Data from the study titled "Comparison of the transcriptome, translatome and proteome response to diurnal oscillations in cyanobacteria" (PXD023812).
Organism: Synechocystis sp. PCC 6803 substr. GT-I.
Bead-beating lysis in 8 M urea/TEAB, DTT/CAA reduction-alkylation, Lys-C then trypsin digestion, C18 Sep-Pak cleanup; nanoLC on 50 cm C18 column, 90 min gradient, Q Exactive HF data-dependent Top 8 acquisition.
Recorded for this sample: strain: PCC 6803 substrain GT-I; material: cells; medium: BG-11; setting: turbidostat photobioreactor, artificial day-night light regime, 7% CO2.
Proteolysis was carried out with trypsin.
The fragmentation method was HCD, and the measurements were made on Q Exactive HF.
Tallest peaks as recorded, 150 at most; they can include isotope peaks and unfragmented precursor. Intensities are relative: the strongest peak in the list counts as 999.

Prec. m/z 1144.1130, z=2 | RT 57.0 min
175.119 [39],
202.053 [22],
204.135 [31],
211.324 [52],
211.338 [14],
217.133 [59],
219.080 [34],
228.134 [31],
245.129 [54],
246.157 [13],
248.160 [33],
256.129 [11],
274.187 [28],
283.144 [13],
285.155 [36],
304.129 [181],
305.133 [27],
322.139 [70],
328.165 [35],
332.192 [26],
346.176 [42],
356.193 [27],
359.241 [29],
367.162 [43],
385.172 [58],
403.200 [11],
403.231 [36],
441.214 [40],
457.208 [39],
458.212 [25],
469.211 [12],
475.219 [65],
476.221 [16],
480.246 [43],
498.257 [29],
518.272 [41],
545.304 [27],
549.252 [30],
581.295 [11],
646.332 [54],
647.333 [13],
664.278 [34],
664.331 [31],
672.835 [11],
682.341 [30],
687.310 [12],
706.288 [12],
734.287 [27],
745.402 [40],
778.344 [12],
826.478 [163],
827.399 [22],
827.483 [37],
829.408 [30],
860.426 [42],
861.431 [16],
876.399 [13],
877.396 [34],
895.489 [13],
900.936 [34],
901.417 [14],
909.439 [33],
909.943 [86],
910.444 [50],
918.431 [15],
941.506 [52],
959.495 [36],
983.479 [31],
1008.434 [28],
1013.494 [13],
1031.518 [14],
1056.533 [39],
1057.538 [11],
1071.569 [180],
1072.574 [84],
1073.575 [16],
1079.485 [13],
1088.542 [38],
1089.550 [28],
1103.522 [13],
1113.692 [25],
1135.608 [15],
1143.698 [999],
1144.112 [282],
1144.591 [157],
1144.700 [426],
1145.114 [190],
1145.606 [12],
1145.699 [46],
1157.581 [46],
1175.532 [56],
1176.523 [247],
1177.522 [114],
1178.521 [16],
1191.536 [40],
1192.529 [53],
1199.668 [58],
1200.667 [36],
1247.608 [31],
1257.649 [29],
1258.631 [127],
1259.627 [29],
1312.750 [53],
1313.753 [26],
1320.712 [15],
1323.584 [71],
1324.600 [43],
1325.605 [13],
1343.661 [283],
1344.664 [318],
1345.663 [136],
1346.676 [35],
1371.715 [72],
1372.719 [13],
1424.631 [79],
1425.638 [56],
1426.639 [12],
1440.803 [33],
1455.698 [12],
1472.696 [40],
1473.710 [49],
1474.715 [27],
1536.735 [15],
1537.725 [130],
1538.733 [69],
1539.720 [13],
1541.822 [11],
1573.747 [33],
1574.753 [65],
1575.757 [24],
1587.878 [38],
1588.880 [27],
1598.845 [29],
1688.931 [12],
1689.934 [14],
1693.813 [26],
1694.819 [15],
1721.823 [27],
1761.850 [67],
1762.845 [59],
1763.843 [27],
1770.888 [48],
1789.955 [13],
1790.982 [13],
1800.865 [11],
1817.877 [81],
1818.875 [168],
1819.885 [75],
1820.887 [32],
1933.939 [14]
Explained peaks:
m/z 175.12: y1
m/z 274.19: y2
m/z 403.23: y3
m/z 1071.57: y9
m/z 1199.67: y10
m/z 1312.75: y11
m/z 1440.80: y12
m/z 1587.88: y13
m/z 1688.93: y14
m/z 895.49: y15++
m/z 385.17: b4
m/z 498.26: b5
m/z 367.16: b4-H2O
m/z 480.25: b5-H2O
m/z 581.30: b6-H2O
m/z 682.34: b7-H2O
m/z 829.41: b8-H2O
m/z 256.13: a3
m/z 1135.61: parent-NH3++
m/z 1144.11: parent++
m/z 1072.57: y9 isotope
m/z 1073.58: y9 2nd isotope
m/z 1200.67: y10 isotope
m/z 1313.75: y11 isotope
m/z 1588.88: y13 isotope
m/z 1689.93: y14 isotope
Peptide candidates:
  [Delta:H(2)C(2)]-AGETITTFQLKPETILDEVR	highly likely, 85%
Theoretical neutral mass: 2286.2107 Da; Bond coverage: 11 of 19; Protein's organism: Synechocystis sp.; Residues whose order the peaks leave open: A1-T4, P12-D17